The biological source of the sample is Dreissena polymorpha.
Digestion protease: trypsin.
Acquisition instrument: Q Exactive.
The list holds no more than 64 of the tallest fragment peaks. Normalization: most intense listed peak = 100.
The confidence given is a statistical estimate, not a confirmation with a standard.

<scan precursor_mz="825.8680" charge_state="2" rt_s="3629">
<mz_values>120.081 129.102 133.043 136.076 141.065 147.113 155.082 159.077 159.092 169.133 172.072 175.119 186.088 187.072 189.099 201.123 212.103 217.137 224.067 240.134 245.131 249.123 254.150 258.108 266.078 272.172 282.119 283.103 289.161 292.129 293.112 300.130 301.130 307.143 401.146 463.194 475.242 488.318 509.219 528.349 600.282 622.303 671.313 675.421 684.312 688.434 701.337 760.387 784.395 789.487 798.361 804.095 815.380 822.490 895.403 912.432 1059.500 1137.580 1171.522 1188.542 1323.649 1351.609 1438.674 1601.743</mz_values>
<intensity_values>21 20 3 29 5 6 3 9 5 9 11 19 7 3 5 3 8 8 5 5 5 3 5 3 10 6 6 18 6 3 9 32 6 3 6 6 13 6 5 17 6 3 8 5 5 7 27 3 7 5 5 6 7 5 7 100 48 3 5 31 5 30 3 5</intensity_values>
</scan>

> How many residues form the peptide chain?
A total of 13 residues.

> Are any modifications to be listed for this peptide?
No modifications to list.

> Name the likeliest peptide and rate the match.
NGQYEFPNPEWNR [99%]

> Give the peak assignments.
912.43,y7
1059.50,y8
300.13,b3
1188.54,y9
1351.61,y10
136.08,immonium Y
701.34,y5
120.08,immonium F
175.12,y1
283.10,b3-NH3
475.24,y3
172.07,b2
293.11,YE internal
212.10,PN internal
186.09,GQ internal
895.40,y7-NH3
815.38,y6
289.16,y2
463.19,b4
301.13,WN internal
282.12,b3-H2O
798.36,y6-NH3
1171.52,y9-NH3
684.31,y5-NH3
159.09,immonium W
292.13,QY internal
Probable co-eluting peptide: GTGSGGSDASVYDADDAEFFPGVKK/3 at m/z 826.37, with y1 147.11, b2 159.08, y5 528.35, y6 675.42, y7 822.49, y14 1601.74